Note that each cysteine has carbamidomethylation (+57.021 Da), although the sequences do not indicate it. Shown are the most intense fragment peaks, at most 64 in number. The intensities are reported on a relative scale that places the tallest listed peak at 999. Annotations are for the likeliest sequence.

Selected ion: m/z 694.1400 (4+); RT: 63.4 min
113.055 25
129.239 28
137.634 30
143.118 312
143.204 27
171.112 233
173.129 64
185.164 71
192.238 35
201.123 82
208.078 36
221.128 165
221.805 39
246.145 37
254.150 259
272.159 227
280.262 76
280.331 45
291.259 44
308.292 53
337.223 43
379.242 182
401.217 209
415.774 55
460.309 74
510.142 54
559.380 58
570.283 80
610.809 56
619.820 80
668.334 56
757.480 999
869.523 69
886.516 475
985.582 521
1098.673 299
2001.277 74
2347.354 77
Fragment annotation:
m/z 460.309: y_4
m/z 559.380: y_5
m/z 757.480: y_7
m/z 379.242: y_7²⁺
m/z 886.516: y_8
m/z 985.582: y_9
m/z 1098.673: y_10
m/z 171.112: b_2
m/z 272.159: b_3
m/z 254.150: b_3-H2O
m/z 401.217: b_4-H2O
m/z 143.118: a_2
m/z 173.129: int(VT-CO)
m/z 201.123: int(VT)
Peptide: AVTFPLGNAQSSTTVTVLVEPTVSLIK with an M+1 precursor, probability 0.90
PTMs: none; Elemental formula: C125H210N30O40; Calculated mass: 2771.5321 Da; Matched intensity: 75%; Backbone bonds with an ion: 8 of 26; Source protein: Nectin-3 (NECTIN3, Q9NQS3); Protein positions: 150-176; Organism: Homo sapiens; Neutral mass: 2772.531 Da (M+1 peak)

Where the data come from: Species of origin: Homo sapiens. Proteolysis was carried out with trypsin. Fragmentation mode: HCD.